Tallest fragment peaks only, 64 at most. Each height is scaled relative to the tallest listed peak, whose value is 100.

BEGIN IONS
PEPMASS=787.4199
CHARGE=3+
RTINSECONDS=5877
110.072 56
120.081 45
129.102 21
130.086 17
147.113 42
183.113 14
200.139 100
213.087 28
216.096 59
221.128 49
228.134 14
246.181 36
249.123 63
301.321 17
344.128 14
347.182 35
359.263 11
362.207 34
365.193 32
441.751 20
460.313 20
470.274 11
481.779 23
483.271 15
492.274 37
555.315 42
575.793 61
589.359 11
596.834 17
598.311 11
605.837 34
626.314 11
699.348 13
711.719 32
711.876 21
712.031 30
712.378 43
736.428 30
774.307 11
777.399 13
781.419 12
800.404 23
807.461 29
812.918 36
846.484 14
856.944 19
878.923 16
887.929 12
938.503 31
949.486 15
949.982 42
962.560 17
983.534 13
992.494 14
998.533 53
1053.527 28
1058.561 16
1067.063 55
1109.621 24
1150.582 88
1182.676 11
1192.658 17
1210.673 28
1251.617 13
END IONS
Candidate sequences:
1. NIHGIRTGLFTPDMAFETIVK (very strong)
Modified residues: none
Bond coverage: 14 of 20
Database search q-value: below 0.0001
Protein: Dynamin-1 (Dnm1, P39053)
Protein positions: 394-414
Protein's organism: Mus musculus
Observed mass: 2359.238 Da
Ions assigned: imm H 110.072 | imm F 120.081 | y1-H2O 129.102 | y1-NH3 130.086 | y1 147.113 | a2 200.139 | internal PD 213.087 | internal FT-CO 221.128 | b2 228.134 | y2 246.181 | internal FT 249.123 | internal PDM 344.128 | b3-H2O 347.182 | y3 359.263 | internal LFT 362.207 | b3 365.193 | y4 460.313 | b9 2+ 481.779 | b10 2+ 555.315 | y10 2+ 575.793 | y5 589.359 | b11-H2O 2+ 596.834 | b11 2+ 605.837 | y11 2+ 626.314 | b13 2+ 711.876 | y6 736.428 | b14 2+ 777.399 | parent-H2O 3+ 781.419 | y7 807.461 | b15 2+ 812.918 | y8 938.503 | b9 962.560 | b18-H2O 2+ 992.494 | y18 2+ 998.533 | y9 1053.527 | y19 2+ 1067.063 | b10 1109.621 | y10 1150.582 | a11 1182.676 | b11-H2O 1192.658 | b11 1210.673 | y11 1251.617

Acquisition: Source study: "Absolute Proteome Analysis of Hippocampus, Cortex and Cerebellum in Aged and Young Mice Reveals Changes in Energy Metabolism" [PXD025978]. Biological source: Mus musculus. The peptides come from proteins digested with trypsin. Setup: Q Exactive HF, HCD.